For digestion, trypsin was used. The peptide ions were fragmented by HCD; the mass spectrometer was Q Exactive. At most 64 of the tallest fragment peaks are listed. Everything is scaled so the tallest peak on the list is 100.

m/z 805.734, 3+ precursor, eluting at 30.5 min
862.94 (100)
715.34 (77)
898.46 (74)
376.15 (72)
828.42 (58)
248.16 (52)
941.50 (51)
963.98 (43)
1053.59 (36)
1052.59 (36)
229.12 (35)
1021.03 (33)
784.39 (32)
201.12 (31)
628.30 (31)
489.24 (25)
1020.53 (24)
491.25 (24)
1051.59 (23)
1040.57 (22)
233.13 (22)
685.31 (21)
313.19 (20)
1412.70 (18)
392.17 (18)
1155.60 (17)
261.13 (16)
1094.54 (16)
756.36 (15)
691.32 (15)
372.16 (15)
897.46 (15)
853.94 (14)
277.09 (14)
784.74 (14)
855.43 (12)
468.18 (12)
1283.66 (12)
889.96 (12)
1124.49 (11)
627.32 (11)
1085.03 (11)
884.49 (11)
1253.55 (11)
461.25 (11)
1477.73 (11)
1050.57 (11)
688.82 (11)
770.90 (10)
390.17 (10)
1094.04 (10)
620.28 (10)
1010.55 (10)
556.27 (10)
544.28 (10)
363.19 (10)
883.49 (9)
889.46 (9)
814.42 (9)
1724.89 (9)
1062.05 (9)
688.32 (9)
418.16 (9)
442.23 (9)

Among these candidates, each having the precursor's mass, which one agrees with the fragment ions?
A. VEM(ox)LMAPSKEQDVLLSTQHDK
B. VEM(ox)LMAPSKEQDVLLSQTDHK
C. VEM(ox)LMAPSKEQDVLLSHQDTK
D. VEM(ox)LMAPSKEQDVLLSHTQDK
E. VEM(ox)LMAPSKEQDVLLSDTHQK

Selected: C, VEM(ox)LMAPSKEQDVLLSHQDTK.

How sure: 99%
Fragment assignments: a2 at 201.12 | b2 at 229.12 | internal M(ox)L-CO at 233.13 | y2 at 248.16 | internal M(ox)L at 261.13 | internal EM(ox) at 277.09 | internal PSK at 313.19 | y3 at 363.19 | internal EM(ox)L-H2O at 372.16 | b3 at 376.15 | internal EM(ox)L at 390.17 | internal M(ox)LM at 392.17 | internal PSKE at 442.23 | a4 at 461.25 | internal SHQD at 468.18 | b4 at 489.24 | y4 at 491.25 | b5 at 620.28 | b6-CH4SO at 627.32 | y5 at 628.30 | internal PSKEQD at 685.31 | b12 2+ at 688.32 | b12 2+ isotope at 688.82 | b6 at 691.32 | y6 at 715.34 | y13 2+ at 770.90 | y14 2+ at 814.42 | y7 at 828.42 | y15-H2O 2+ at 853.94 | y15 2+ at 862.94 | y16-H2O 2+ at 889.46 | y16-NH3 2+ at 889.96 | y16 2+ at 898.46 | y8 at 941.50 | y17 2+ at 963.98 | y18 2+ at 1020.53 | y18 2+ isotope at 1021.03 | y9 at 1040.57 | y19-H2O 2+ at 1085.03 | y19 2+ at 1094.04 | y19 2+ isotope at 1094.54 | y10 at 1155.60 | y11 at 1283.66 | y12 at 1412.70 | y15 at 1724.89